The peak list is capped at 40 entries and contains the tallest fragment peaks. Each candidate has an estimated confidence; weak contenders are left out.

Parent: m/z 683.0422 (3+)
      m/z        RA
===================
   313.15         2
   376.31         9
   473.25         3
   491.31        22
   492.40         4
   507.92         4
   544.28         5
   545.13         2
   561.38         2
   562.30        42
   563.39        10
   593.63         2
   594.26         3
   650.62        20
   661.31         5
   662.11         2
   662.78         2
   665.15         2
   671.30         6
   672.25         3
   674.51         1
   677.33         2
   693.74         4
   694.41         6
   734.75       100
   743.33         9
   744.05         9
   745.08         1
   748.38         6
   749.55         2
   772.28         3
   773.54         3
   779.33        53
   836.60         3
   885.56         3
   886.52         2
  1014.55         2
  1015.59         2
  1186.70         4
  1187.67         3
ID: (tmt)-LDGAWLEGDLSVADK(tmt) (firm)
Modified residues: a TMT 6/10/11-plex tag on the N-terminus and a TMT 6/10/11-plex tag on K15 | Monoisotopic mass: 2046.1039 Da | Bonds covered: 9 of 14 | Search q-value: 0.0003 | Measured neutral mass: 2046.105 Da | Order taken from the database: L1-W5, G8-D9
Marked peaks:
mz,ion
376.31,y1
473.25,y2-H2O
491.31,y2
492.40,y2 isotope
507.92,b7++
544.28,y3-H2O
545.13,y3-H2O isotope
562.30,y3
563.39,y3 isotope
650.62,b10++
661.31,y4
734.75,b12-H2O++
743.33,b12++
748.38,y5
749.55,y5 isotope
772.28,b5
779.33,b13++
836.60,b14++
885.56,b6
886.52,b6 isotope
1014.55,b7
1186.70,b9
1187.67,b9 isotope

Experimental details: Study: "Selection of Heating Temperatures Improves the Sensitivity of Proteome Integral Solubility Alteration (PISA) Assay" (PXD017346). Species: Homo sapiens. Experimental condition: material: cell line lysate. Proteins were proteolysed with trypsin. For these measurements the instrument was Orbitrap Fusion and fragmentation was done by CID. Expect fragment mass errors of up to 0.5 m/z.